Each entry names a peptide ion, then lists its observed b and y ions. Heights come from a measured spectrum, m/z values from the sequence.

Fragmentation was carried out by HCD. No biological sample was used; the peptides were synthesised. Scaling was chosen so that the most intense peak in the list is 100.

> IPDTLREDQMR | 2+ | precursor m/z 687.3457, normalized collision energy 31
175.119[18.8] (y1)
211.144[3.7] (b2)
427.219[3.4] (b4)
434.218[53.2] (y3)
474.240[3.0] (y7^2)
524.764[100.0] (y8^2)
549.245[5.3] (y4)
582.277[33.3] (y9^2)
630.804[27.7] (y10^2)
940.473[35.0] (b8)
1199.573[9.1] (b10)

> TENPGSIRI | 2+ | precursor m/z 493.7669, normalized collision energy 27
132.102[0.7] (y1)
231.098[57.9] (b2)
288.203[3.8] (y2)
321.700[24.4] (y6^2)
345.140[16.4] (b3)
378.722[21.3] (y7^2)
401.287[2.6] (y3)
428.220[0.9] (b8^2)
442.193[0.5] (b4)
443.243[0.7] (y8^2)
488.319[4.1] (y4)
499.215[0.2] (b5)
545.341[12.5] (y5)
586.247[0.2] (b6)
642.393[100.0] (y6)
699.331[0.1] (b7)
756.436[57.5] (y7)
855.432[0.2] (b8)
885.479[1.4] (y8)

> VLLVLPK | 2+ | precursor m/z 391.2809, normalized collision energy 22
147.113[1.1] (y1)
213.160[44.6] (b2)
244.166[28.1] (y2)
285.205[3.5] (y5^2)
326.244[6.5] (b3)
341.747[3.4] (y6^2)
357.250[10.2] (y3)
425.312[1.4] (b4)
456.318[15.8] (y4)
538.396[0.4] (b5)
569.402[100.0] (y5)
635.449[0.1] (b6)
682.486[22.5] (y6)

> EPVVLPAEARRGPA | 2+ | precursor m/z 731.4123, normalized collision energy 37
187.108[6.0] (y2)
227.103[17.1] (b2)
326.171[26.1] (b3)
400.230[14.9] (y4)
425.239[21.7] (b4)
462.754[22.5] (y9^2)
519.296[20.8] (y10^2)
538.324[11.4] (b5)
568.830[12.7] (y11^2)
618.365[6.5] (y12^2)
627.369[21.0] (y6)
638.362[6.0] (b12^2)
666.891[100.0] (y13^2)
686.888[22.2] (b13^2)
924.501[83.0] (y9)
1037.585[24.1] (y10)
1136.653[14.6] (y11)
1218.695[6.1] (b11)

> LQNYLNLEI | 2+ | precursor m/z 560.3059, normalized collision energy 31
132.102[100.0] (y1)
242.150[40.3] (b2)
261.145[21.3] (y2)
356.193[34.5] (b3)
374.229[4.6] (y3)
519.256[66.2] (b4)
632.340[31.0] (b5)
746.383[76.7] (b6)
859.467[35.8] (b7)
988.510[5.0] (b8)

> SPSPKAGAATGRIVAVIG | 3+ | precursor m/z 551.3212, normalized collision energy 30
185.092[2.6] (b2)
189.123[17.9] (y2)
272.124[1.6] (b3)
288.192[0.6] (y3)
369.177[0.4] (b4)
497.272[0.6] (b5)
541.291[1.1] (b12^2)
568.309[1.1] (b6)
597.833[2.2] (b13^2)
625.330[0.4] (b7)
647.367[6.9] (b14^2)
682.886[55.3] (b15^2)
696.367[0.9] (b8)
732.420[100.0] (b16^2)
767.405[0.5] (b9)
788.962[1.1] (b17^2)

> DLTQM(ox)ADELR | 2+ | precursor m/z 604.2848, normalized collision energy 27
175.119[11.7] (y1)
229.118[45.9] (b2)
288.203[18.0] (y2)
330.166[18.2] (b3)
375.676[2.4] (y6^2)
417.246[11.1] (y3)
439.705[23.9] (y7^2)
458.225[13.9] (b4)
490.229[100.0] (y8^2)
532.273[21.8] (y4)
546.771[5.5] (y9^2)
603.310[45.9] (y5)
605.260[7.3] (b5)
676.297[1.5] (b6)
750.345[72.8] (y6)
791.324[1.9] (b7)
878.404[44.0] (y7)
920.367[1.6] (b8)
979.451[42.3] (y8)
1033.451[1.4] (b9)

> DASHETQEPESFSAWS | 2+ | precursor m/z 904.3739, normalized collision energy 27
106.050[3.2] (y1)
292.129[55.5] (y2)
411.162[5.1] (b4)
450.198[5.3] (y4)
540.205[13.5] (b5)
562.728[9.0] (b10^2)
606.244[13.5] (b11^2)
641.253[11.3] (b6)
679.778[6.3] (b12^2)
723.294[9.7] (b13^2)
758.813[11.9] (b14^2)
769.311[16.1] (b7)
851.853[19.8] (b15^2)
898.354[100.0] (b8)
910.394[30.0] (y8)
1124.449[15.5] (b10)
1211.481[12.5] (b11)
1358.550[12.0] (b12)
1516.619[13.6] (b14)

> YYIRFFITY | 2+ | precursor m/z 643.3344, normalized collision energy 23
182.081[35.0] (y1)
283.129[84.7] (y2)
327.134[10.4] (b2)
396.213[5.6] (y3)
440.218[1.3] (b3)
445.732[4.0] (b6^2)
502.274[6.3] (b7^2)
543.281[1.0] (y4)
552.797[21.0] (b8^2)
596.319[4.8] (b4)
690.350[0.8] (y5)
743.388[3.3] (b5)
846.451[6.1] (y6)
890.456[22.2] (b6)
959.535[19.6] (y7)
1003.540[100.0] (b7)
1104.588[33.9] (b8)
1122.598[3.7] (y8)

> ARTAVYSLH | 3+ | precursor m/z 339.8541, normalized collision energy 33
156.077[100.0] (y1)
228.146[8.0] (b2)
269.161[10.9] (y2)
329.193[17.5] (b3)
356.193[17.5] (y3)
400.230[39.9] (b4)
499.299[11.2] (b5)
519.256[7.3] (y4)

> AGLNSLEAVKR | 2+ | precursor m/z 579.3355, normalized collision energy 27
129.066[4.7] (b2)
175.119[49.8] (y1)
242.150[46.3] (b3)
303.214[23.7] (y2)
356.193[23.9] (b4)
401.743[9.2] (y7^2)
402.282[12.4] (y3)
443.225[21.4] (b5)
458.764[99.1] (y8^2)
473.319[48.1] (y4)
515.306[81.1] (y9^2)
543.817[69.7] (y10^2)
556.309[7.6] (b6)
602.362[96.2] (y5)
685.352[3.9] (b7)
715.446[73.0] (y6)
756.389[7.0] (b8)
802.478[97.7] (y7)
855.457[5.4] (b9)
916.521[100.0] (y8)
1029.605[3.8] (y9)
1086.627[3.2] (y10)

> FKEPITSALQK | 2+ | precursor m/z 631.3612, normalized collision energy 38
147.113[13.1] (y1)
275.171[19.6] (y2)
276.171[67.8] (b2)
388.255[24.9] (y3)
405.213[98.1] (b3)
429.258[7.8] (y8^2)
459.293[18.5] (y4)
502.266[3.5] (b4)
546.325[28.2] (y5)
557.827[1.2] (y10^2)
647.372[52.1] (y6)
760.456[11.8] (y7)
857.509[100.0] (y8)
874.467[3.7] (b8)
986.552[27.3] (y9)
987.551[9.0] (b9)

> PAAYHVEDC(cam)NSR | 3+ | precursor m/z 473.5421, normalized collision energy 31
169.097[47.7] (b2)
175.119[36.4] (y1)
240.134[23.1] (b3)
270.632[57.1] (b5^2)
320.166[14.7] (b6^2)
384.687[12.6] (b7^2)
403.198[14.8] (b4)
508.714[78.5] (y8^2)
536.225[37.9] (y4)
540.257[51.4] (b5)
590.246[34.8] (y9^2)
625.765[39.3] (y10^2)
651.252[52.0] (y5)
661.283[100.0] (y11^2)
780.294[98.4] (y6)
879.362[49.7] (y7)